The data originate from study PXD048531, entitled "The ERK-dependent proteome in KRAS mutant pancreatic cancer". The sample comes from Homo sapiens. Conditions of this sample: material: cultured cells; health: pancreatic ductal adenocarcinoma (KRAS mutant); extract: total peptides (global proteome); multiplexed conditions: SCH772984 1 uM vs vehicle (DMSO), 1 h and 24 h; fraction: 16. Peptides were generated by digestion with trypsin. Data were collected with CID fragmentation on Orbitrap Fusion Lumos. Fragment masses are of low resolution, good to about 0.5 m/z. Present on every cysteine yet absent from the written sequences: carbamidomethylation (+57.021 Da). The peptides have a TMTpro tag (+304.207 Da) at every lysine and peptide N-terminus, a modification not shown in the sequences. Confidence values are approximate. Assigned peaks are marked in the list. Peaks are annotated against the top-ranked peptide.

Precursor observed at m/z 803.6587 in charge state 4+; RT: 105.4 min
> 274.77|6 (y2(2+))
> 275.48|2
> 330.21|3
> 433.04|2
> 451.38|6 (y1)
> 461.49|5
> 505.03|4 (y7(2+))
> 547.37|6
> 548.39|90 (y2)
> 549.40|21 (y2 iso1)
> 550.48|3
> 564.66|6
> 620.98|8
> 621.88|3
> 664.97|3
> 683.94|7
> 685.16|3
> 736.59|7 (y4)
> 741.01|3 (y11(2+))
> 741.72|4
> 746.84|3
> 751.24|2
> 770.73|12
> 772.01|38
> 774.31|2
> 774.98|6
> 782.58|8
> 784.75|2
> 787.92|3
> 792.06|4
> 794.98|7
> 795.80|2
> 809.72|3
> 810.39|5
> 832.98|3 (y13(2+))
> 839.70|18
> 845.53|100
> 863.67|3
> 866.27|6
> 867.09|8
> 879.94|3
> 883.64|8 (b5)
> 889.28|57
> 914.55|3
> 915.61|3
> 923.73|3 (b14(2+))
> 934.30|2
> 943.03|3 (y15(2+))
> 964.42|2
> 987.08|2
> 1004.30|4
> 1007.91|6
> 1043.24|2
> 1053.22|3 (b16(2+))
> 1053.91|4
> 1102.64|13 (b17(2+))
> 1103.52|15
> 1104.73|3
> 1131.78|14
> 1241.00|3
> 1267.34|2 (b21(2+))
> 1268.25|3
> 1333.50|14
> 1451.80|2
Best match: SQM[Oxidation]ESMLISGYALNCVVGSQGMPK (50%); SQMESM[Oxidation]LISGYALNCVVGSQGMPK (45%)
Too few site-determining ions to place the modification firmly.
Protein match: T-complex protein 1 subunit alpha (TCP1, P17987)